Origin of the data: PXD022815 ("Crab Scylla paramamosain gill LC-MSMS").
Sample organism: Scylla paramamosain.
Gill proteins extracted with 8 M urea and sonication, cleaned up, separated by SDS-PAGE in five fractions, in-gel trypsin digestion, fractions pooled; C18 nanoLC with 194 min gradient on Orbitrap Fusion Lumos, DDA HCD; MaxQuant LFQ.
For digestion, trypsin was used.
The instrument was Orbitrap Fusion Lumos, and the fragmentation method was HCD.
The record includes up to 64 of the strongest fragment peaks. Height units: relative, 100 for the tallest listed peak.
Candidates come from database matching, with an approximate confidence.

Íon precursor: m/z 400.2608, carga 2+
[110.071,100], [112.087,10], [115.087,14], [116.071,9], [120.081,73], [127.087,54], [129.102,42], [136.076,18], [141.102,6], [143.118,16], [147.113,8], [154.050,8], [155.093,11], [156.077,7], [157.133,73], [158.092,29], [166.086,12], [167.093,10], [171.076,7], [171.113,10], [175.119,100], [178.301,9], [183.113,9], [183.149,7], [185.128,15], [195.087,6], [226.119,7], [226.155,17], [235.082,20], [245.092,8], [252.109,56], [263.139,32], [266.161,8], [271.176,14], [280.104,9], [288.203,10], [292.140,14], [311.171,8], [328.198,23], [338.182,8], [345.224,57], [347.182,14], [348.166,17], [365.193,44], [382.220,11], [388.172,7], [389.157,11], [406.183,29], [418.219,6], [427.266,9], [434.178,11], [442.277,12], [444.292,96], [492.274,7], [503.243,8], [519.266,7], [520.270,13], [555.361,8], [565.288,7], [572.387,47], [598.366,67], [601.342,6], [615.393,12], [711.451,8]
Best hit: QVKVVAR (very likely)
PTMs: none; Chemical formula: C35H66N12O9; Calculated monoisotopic mass: 798.5076 Da; Mass error: -0.7 ppm; Explained intensity: 27%; Bond coverage: 4 of 6; Protein match: protein-glutamine gamma-glutamyltransferase (O3P69_015979, A0AAW0T978); Position in protein: 555-561; Neutral mass: 798.507 Da; Residues the ladder does not order: Q1-V2, V5-A6
Assignments:
- y1, 175.119
- y3, 345.224
- y4, 444.292
- y5, 572.387
- y1-NH3, 158.092
- y3-NH3, 328.198
- y4-NH3, 427.266
- y5-NH3, 555.361
- imm(R-NH3), 112.087